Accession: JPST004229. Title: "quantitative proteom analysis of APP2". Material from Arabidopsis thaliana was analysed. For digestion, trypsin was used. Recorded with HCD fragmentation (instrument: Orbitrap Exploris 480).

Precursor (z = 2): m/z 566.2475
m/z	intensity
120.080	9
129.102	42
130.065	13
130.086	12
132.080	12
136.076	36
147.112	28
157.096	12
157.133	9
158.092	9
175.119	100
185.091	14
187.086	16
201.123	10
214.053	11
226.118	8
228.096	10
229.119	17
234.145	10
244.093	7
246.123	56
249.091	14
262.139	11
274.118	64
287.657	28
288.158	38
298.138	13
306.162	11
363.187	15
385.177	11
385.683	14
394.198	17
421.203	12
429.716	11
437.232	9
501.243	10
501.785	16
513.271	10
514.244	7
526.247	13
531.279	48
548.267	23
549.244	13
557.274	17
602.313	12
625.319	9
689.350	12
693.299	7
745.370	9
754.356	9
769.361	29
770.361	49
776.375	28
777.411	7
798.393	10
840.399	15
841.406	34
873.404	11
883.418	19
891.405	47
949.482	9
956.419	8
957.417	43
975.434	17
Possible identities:
#1 TM[+15.9949]EEVYTDK | good, 90%
PTMs: oxidation on M2
Molecular formula: C47H74N10O20S
Calculated monoisotopic mass: 1130.4802 Da
Precursor mass error: +0.3 ppm
Explained intensity: 16%
Bond coverage: 7 of 8
Stretches of unproven order: T1-M2
Matched peaks:
129.10  y1-H2O
136.08  imm Y
147.11  y1
363.19  y3
249.09  b2
185.09  b2-CH4SO
526.25  y4
130.09  y1-NH3
262.14  y2
625.32  y5
754.36  y6
Further peaks fit a co-eluting peptide: GAIDSSAPAESK [z=2] - y2 234.15, y5 531.28, y6 602.31, y7 689.35, b9 770.36, y8 776.38, y9 891.41